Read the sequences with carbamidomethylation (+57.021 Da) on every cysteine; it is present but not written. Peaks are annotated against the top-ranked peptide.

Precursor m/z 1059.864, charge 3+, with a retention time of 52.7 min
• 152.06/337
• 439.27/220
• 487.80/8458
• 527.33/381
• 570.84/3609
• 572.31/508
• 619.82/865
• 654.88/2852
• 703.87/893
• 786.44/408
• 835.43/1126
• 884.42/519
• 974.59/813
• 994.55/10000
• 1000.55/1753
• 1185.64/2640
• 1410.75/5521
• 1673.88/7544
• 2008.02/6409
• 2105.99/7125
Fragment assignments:
* 527.33 = y5
* 439.27 = y8^2+ +PPR
* 974.59 = y9 +P
* 487.80 = y9^2+
* 619.82 = y11^2+ +PS(ph)
* 703.87 = y13^2+ +PA
* 884.42 = y16^2+ +PPS(ph)
* 572.31 = b6
* 1185.64 = b13
* 1410.75 = b15 +PQ
* 570.84 = y11-98^2+
* 654.88 = y13-98^2+
* 835.43 = y16-98^2+
* 1673.88 = b18-98
Assignment: AATATRPPGPPPAPQPPS(ph)PAPS(ph)PPPRPALAR [fairly confident, 90%]
Formula: C136H219N41O43P2
Calculated monoisotopic mass: 3176.5686 Da
Intensity explained: 58%
Backbone bonds with an ion: 8 of 30
Species: Mus musculus

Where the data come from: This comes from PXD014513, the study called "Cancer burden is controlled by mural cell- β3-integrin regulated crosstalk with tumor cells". Sample origin: Mus musculus. Conditions of this sample: extract: TiO2 phosphopeptide enrichment. Proteins were proteolysed with trypsin. Spectra from Q Exactive Plus.